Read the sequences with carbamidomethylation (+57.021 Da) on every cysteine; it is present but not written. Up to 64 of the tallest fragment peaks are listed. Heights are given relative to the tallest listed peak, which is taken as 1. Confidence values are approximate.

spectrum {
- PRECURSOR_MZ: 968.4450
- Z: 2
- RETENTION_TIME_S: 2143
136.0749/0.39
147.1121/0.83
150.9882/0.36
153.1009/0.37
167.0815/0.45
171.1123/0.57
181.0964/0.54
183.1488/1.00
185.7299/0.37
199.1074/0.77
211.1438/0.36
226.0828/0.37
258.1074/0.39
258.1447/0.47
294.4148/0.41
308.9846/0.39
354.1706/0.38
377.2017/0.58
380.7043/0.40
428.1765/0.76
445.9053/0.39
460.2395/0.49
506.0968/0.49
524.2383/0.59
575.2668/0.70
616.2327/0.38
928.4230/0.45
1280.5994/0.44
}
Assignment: LPTNDDASLQEIDM(+15.99)TEK (80%)
Peak annotations: y(1) at 147.1121; y(3) at 377.2017; y(4) at 524.2383; y(11) at 1280.5994; b(2) at 211.1438; y(2)-H2O at 258.1447; y(4)-CH4SO at 460.2395; y(5)-CH4SO at 575.2668; a(2) at 183.1488; internal PTND at 428.1765

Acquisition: The digest was prepared with trypsin. Acquired with HCD fragmentation.